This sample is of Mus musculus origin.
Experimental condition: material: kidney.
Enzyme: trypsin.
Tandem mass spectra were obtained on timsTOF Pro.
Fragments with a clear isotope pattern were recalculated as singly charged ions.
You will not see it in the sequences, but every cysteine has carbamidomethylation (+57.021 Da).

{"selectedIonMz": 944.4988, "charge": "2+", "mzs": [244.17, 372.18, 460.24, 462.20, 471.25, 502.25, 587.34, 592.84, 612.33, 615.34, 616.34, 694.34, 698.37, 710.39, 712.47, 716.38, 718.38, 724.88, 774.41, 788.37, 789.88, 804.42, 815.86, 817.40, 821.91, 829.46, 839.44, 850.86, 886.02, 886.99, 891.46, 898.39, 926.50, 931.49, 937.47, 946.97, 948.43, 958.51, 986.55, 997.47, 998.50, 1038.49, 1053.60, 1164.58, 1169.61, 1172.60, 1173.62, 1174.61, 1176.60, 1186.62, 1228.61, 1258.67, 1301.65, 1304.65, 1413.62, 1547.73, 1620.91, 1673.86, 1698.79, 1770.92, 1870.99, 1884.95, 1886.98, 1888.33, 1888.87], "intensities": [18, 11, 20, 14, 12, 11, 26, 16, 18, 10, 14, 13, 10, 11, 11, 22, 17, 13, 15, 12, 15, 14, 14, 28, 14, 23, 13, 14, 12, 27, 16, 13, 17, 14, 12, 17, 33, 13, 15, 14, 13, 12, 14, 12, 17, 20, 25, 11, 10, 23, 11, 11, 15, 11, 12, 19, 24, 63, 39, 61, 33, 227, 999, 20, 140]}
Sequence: TLTGK[hydroxyisobutyryl]EIEIDIEPTDK
Confidence in the match: 35%
Also possible: something else [65%]
Neutral mass: 1886.983 Da
Matched peaks: y14 1673.86, y7 817.40, b5 587.34, b7 829.46, b10 1186.62, b6 716.38, y4 460.24, y10 1172.60, b10-NH3 1169.61, y11 1301.65, b8 958.51, b8-NH3^2 471.25, b6-H2O 698.37